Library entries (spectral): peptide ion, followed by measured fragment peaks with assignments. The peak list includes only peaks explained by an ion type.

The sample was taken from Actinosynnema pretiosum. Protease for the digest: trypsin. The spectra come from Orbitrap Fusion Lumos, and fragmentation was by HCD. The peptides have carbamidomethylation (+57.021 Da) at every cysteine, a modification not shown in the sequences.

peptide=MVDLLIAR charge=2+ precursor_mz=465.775
- 104.053;33 [imm(M)]
- 112.086;4 [imm(R-NH3)]
- 157.133;2 [internal IA-CO]
- 175.119;40 [y1]
- 185.128;4 [internal IA]
- 187.107;3 [internal VD-CO]
- 199.179;10 [internal LL-CO]
- 201.123;12 [internal DL-CO]
- 203.121;100 [a2]
- 215.102;4 [internal VD]
- 227.175;12 [internal LL]
- 229.115;33 [internal DL]
- 231.116;11 [b2]
- 246.156;11 [y2]
- 298.210;2 [internal LIA]
- 328.187;11 [internal VDL]
- 342.203;33 [internal DLL]
- 346.142;15 [b3]
- 359.239;18 [y3]
- 441.270;3 [internal VDLL]
- 455.292;7 [y4-NH3]
- 472.323;26 [y4]
- 585.407;56 [y5]
- 683.409;4 [y6-NH3]
- 700.434;75 [y6]
- 781.485;2 [y7-H2O]
- 799.501;19 [y7]
Certainty: 0.99

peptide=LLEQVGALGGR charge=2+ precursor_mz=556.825
- 101.071;3 [imm(Q)]
- 102.055;3 [imm(E)]
- 129.066;7 [internal GA]
- 158.092;6 [y1-NH3]
- 175.119;10 [y1]
- 199.180;59 [a2]
- 200.139;3 [internal QV-CO]
- 215.113;4 [y2-NH3]
- 215.139;5 [internal LE-CO]
- 227.175;28 [b2]
- 228.134;8 [internal QV]
- 232.140;3 [y2]
- 240.097;19 [internal EQ-H2O]
- 242.149;4 [internal GAL]
- 243.133;8 [internal LE]
- 258.108;13 [internal EQ]
- 272.135;13 [y3-NH3]
- 289.161;16 [y3]
- 299.171;3 [internal GALG]
- 339.166;10 [internal EQV-H2O]
- 357.175;3 [internal EQV]
- 371.191;7 [internal LEQ]
- 385.219;10 [y4-NH3]
- 402.245;17 [y4]
- 456.256;2 [y5-NH3]
- 513.277;7 [y6-NH3]
- 530.303;100 [y6]
- 612.346;3 [y7-NH3]
- 629.372;54 [y7]
- 740.403;16 [y8-NH3]
- 757.431;41 [y8]
- 868.462;12 [y9-H2O]
- 869.444;3 [y9-NH3]
- 886.473;63 [y9]
- 999.557;11 [y10]
Certainty: 0.99

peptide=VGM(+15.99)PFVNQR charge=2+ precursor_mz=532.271
- 112.086;3 [imm(R-NH3)]
- 120.080;4 [imm(F)]
- 129.101;4 [a2]
- 157.097;12 [b2]
- 158.091;6 [y1-NH3]
- 175.119;21 [y1]
- 217.133;12 [internal PF-CO]
- 240.133;9 [b3-CH4SO]
- 243.107;3 [internal NQ]
- 245.128;18 [internal PF]
- 286.149;5 [y2-NH3]
- 303.178;4 [y2]
- 304.129;4 [b3]
- 344.195;4 [internal PFV]
- 361.184;2 [internal FVN]
- 380.706;9 [y6 2+]
- 400.191;9 [y3-NH3]
- 417.219;11 [y3]
- 458.239;4 [internal PFVN]
- 500.271;11 [precursor-CH4SO 2+]
- 516.287;25 [y4]
- 586.294;3 [internal PFVNQ]
- 663.355;23 [y5]
- 743.383;10 [y6-NH3]
- 760.408;100 [y6]
- 843.448;3 [y7-CH4SO]
- 900.460;10 [y8-CH4SO]
Certainty: 0.99